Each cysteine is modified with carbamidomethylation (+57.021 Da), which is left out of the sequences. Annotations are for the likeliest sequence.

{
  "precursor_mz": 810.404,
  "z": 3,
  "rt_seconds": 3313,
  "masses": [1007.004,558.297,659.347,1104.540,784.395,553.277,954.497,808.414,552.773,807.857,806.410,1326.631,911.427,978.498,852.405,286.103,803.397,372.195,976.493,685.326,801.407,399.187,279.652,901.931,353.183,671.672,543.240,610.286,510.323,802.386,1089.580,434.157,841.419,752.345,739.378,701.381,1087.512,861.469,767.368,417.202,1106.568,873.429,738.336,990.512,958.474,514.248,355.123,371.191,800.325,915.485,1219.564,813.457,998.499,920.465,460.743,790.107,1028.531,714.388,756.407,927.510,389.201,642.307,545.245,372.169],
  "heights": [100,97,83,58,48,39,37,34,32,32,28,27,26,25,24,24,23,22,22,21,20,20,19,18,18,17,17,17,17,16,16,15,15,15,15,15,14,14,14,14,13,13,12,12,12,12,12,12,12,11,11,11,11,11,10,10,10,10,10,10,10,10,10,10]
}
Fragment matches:
- y6, 714.388
- y13^2+, 752.345
- y15^2+, 852.405
- y16^2+, 901.931
- y17^2+, 958.474
- y18^2+, 1007.004
- b4, 417.202
- b5, 514.248
- y18-NH3^2+, 998.499
- b3-H2O, 286.103
- b4-H2O, 399.187
- a4, 389.201
Best candidate: ESSIPLVTVFDSDPNNHPYVAK
Confidence: high
Could also be: none close
Modified residues: none
Molecular formula: C109H165N27O36
Theoretical neutral mass: 2428.1911 Da
Explained intensity: 19%
Cleavages seen: 6 of 21
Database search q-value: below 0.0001
Neutral mass: 2428.190 Da
Probable second peptide in the scan: WAGEQLVGIEQDPSNFTPANTR/3 at m/z 810.73, with y5 558.297, y6 659.347, b6 685.326, b7 784.395, y7 806.410, b8 841.419, b9 954.497, y10 1104.540, y11 1219.564, b12 1326.631

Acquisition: Source organism: Arabidopsis thaliana. Experimental condition: extract: IgG bead affinity purification, in-gel tryptic digest. The peptides come from proteins digested with trypsin. MS instrument: maXis.